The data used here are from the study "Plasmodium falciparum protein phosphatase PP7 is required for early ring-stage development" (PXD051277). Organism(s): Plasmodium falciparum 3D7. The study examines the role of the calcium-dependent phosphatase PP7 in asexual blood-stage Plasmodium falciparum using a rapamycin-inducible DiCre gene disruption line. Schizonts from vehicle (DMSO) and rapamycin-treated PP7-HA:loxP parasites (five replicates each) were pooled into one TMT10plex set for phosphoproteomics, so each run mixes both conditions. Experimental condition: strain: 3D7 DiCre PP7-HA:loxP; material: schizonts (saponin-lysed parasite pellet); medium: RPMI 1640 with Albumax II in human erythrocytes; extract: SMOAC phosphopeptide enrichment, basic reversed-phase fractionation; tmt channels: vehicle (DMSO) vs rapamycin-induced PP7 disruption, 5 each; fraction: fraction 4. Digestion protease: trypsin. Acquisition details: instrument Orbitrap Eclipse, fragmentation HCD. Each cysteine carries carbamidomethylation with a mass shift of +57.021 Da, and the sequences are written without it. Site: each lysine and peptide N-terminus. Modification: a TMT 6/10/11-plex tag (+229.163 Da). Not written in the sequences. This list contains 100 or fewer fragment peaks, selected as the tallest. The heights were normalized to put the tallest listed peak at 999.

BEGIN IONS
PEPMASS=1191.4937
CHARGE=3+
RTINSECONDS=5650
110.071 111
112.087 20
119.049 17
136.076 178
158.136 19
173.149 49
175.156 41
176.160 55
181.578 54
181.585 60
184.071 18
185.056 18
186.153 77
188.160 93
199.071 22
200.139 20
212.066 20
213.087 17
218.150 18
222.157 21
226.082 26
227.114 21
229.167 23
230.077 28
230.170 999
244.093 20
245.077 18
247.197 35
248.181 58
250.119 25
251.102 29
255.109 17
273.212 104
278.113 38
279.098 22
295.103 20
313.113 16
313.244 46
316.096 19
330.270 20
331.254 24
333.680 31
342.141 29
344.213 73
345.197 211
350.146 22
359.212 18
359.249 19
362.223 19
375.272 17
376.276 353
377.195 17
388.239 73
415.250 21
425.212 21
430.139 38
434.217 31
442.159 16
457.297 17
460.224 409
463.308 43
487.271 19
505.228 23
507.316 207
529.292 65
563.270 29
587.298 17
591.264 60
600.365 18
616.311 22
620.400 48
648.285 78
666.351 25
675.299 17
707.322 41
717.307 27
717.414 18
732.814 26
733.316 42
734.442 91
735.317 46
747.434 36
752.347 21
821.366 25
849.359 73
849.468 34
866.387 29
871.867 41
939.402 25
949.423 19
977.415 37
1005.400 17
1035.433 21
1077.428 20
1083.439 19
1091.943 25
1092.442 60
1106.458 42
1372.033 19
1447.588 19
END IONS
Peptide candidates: {"DDMGSNQESRDYNYYDENS(+79.97)MDNIMK": "80%", "DDMGSNQESRDYNYY(+79.97)DENSMDNIMK": "5%", "DDMGSNQESRDYNY(+79.97)YDENSMDNIMK": "5%"}
Positional isomers that this scan does not fully resolve.
Measured neutral mass: 3571.459 Da
Assignments for the first candidate:
Imm-R-NH3	112.087
Imm-Y	136.076
intact tag	230.170
b1	345.197
y4-NH3²⁺	359.212
y1-NH3	359.249
y1	376.276
int YYD	442.159
b2	460.224
y2	507.316
a3	563.270
b3	591.264
y3	620.400
b4	648.285
b10²⁺	675.299
a5	707.322
b5-H2O	717.307
y4-NH3	717.414
b11²⁺	732.814
b11²⁺ isotope	733.316
y4	734.442
b5	735.317
a6	821.366
b6	849.359
y5	849.468
a7	949.423
b7	977.415
b16-NH3²⁺	1083.439
b16²⁺	1091.943
b16²⁺ isotope	1092.442
b8	1106.458
b11-NH3	1447.588